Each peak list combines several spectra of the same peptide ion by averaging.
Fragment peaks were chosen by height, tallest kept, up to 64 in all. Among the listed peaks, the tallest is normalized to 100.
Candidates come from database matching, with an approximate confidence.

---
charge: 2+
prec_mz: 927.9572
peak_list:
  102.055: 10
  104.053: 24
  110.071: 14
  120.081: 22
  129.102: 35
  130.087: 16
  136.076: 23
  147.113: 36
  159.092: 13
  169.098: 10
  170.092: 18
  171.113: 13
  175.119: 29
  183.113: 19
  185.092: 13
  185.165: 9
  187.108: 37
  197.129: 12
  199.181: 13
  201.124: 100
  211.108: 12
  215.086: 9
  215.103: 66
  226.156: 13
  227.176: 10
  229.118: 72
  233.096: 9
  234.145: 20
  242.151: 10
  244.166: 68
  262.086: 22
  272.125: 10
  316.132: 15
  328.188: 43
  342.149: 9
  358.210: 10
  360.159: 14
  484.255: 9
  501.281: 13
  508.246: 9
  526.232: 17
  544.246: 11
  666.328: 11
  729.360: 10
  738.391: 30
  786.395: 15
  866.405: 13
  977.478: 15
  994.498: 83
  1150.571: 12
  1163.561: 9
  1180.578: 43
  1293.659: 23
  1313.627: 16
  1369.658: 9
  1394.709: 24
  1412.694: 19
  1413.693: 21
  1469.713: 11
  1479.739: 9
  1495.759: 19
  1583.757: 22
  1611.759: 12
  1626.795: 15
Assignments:
102.06,a1+
104.05,immonium M
120.08,immonium F
129.10,y1-H2O+
130.09,y1-NH3+
147.11,y1+
159.09,immonium W
201.12,a2+
211.11,b2-H2O+
215.09,internal-MT-H2O
226.16,y2-H2O+
229.12,b2+
233.10,internal-MT
244.17,y2+
342.15,b3-H2O+
358.21,y3+
360.16,b3+
544.25,b5-H2O+
977.48,y8-NH3+
994.50,y8+
1163.56,y9-NH3+
1180.58,y9+
1293.66,y10+
1369.66,b11+
1394.71,y11+
1495.76,y12+
1583.76,a13+
1611.76,b13+
1626.80,y13+
Putative peptide: EVMTTLWPFLEQNPK and a sodium ion in place of a proton (+21.982 Da), position not fixed by the fragments
Match confidence: firm, 99%
Protein: NADP-specific glutamate dehydrogenase (gdhA, P00370); Protein's organism: Escherichia coli

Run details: The origin of the sample is Escherichia coli. How were the ions fragmented? By HCD.